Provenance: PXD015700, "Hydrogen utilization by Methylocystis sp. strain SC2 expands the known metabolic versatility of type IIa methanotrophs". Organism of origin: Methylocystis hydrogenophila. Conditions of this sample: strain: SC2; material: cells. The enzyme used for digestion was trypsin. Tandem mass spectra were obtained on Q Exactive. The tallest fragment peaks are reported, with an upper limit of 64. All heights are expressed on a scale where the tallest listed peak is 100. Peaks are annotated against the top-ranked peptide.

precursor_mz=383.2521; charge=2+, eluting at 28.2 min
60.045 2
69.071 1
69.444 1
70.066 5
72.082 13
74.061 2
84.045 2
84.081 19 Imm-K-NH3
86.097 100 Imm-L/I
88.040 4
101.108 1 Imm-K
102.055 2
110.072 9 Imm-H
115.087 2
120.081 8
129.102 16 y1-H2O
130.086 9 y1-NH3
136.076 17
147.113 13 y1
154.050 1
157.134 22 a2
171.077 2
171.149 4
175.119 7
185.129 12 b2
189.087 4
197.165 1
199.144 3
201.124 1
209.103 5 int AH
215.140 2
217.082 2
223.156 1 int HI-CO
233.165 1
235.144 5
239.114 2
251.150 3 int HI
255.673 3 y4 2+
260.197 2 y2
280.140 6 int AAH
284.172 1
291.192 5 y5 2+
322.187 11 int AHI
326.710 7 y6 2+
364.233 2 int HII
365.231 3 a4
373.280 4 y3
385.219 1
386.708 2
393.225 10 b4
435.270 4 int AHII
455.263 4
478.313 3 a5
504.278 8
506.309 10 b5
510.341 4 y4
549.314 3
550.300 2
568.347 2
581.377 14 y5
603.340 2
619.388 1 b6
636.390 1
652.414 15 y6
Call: LAAHIIK
Reliability: 99%
Alternatives: none close
Modified residues: none | Molecular formula: C36H64N10O8 | Calculated mass: 764.4909 Da | Error: -1.6 ppm | Matched intensity: 72% | Cleavages seen: 6 of 6 | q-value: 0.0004